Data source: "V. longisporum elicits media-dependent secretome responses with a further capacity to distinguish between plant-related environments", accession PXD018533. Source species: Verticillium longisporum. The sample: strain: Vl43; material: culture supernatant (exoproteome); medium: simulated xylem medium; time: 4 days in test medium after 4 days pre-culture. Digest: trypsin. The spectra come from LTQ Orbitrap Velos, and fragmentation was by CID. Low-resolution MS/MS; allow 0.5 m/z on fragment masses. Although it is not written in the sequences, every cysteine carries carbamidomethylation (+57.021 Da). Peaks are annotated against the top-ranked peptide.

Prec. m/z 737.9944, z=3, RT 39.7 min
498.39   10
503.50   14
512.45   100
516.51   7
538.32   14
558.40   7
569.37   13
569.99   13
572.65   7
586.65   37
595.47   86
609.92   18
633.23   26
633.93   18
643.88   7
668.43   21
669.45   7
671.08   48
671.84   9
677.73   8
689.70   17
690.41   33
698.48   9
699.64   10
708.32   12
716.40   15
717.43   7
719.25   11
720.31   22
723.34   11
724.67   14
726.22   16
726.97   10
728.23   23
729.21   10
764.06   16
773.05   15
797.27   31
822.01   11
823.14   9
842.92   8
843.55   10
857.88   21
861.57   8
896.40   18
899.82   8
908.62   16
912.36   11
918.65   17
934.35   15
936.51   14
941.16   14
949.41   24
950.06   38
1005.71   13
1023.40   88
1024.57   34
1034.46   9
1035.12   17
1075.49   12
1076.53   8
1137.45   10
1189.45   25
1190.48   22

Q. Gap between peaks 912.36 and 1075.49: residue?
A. Observed 163.13, residue mass 163.06, matched to tyrosine (Y).

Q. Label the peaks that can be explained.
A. 498.39 [y4], 668.43 [y6 +GL], 797.27 [y7 +E], 1023.40 [y9 +PE], 512.45 [y9²⁺], 1137.45 [y10 +N], 569.37 [y10²⁺], 912.36 [b8], 1075.49 [b9 +Y], 538.32 [b9²⁺], 1189.45 [b10 +N], 595.47 [b10²⁺], 643.88 [b11²⁺ +P], 708.32 [b12²⁺ +E], 773.05 [b13²⁺ +E], 857.88 [b15²⁺ +GL], 908.62 [b16²⁺ +T], 669.45 [y6 isotope], 1024.57 [y9 isotope], 1076.53 [b9 isotope], 1190.48 [b10 isotope]

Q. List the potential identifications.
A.
1. ADIHMPSCYNPEEGLTSYK, probability 99%

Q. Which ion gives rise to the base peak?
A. The ion at m/z 512.45 is y9²⁺, corresponding to the last 9 residues (PEEGLTSYK), charge 2+.